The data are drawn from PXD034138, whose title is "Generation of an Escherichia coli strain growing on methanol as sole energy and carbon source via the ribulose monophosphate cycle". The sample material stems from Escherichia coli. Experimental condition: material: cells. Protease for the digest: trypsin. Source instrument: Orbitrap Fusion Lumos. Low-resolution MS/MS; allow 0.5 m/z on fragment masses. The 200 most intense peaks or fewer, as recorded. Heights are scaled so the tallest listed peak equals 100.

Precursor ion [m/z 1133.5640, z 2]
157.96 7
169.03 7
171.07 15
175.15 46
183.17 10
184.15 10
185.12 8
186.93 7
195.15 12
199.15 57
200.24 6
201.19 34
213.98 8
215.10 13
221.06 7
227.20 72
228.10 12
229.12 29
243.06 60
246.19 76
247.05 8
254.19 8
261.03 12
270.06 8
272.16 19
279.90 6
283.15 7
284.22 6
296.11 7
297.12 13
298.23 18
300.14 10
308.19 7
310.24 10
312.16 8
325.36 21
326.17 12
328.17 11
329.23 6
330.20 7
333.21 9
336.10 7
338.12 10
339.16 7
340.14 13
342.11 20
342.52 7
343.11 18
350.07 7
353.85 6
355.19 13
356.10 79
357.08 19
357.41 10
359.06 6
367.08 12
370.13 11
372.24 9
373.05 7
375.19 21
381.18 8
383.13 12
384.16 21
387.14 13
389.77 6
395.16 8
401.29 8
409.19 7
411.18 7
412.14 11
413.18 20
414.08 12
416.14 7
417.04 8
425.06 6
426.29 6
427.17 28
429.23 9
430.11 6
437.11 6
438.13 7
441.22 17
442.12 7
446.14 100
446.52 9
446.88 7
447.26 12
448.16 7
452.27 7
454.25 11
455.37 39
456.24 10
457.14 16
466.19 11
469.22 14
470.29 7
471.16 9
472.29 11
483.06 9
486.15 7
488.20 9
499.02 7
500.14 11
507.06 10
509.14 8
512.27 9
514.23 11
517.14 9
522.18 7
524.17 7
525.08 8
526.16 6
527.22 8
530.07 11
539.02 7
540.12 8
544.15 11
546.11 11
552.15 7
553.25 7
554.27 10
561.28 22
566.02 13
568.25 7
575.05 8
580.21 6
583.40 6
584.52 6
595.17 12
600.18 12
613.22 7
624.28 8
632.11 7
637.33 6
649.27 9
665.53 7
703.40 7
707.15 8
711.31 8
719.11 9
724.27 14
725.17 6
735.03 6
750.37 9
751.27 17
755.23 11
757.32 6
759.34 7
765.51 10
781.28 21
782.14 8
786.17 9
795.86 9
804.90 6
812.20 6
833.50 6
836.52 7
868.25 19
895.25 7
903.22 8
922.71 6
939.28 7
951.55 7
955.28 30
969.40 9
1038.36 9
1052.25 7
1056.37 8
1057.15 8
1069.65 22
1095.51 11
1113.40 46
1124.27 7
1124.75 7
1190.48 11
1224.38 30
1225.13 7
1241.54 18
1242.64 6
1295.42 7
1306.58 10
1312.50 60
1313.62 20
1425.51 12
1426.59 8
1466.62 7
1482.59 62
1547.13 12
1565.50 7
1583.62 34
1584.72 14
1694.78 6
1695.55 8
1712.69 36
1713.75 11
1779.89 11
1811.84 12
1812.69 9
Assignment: ILEVVETGLAQGTSSGYDAEAR - very high
Modifications: none
Calculated mass: 2265.1125 Da
Precursor mass error: +0.4 ppm
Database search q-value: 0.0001
Protein match: Fatty acid oxidation complex subunit alpha (fadJ, Q8XCP2)
Residues: 250-271
Neutral mass: 2265.113 Da
Peak identities: 175.15 is y1, 246.19 is y2, 375.19 is y3, 446.14 is y4, 561.28 is y5, 724.27 is y6, 781.28 is y7, 868.25 is y8, 955.28 is y9, 1056.37 is y10, 1113.40 is y11, 1241.54 is y12, 1312.50 is y13, 1425.51 is y14, 1482.59 is y15, 1583.62 is y16, 1712.69 is y17, 1811.84 is y18, 227.20 is b2, 356.10 is b3, 455.37 is b4, 554.27 is b5, 157.96 is y1-NH3, 544.15 is y5-NH3, 707.15 is y6-NH3, 1038.36 is y10-H2O, 1295.42 is y13-NH3, 1694.78 is y17-H2O, 338.12 is b3-H2O, 437.11 is b4-H2O, 199.15 is a2, 328.17 is a3, 427.17 is a4, 456.24 is b4 M+1, 725.17 is y6 M+1, 782.14 is y7 M+1, 1242.64 is y12 M+1, 1313.62 is y13 M+1, 1426.59 is y14 M+1, 1584.72 is y16 M+1, 1713.75 is y17 M+1, 1812.69 is y18 M+1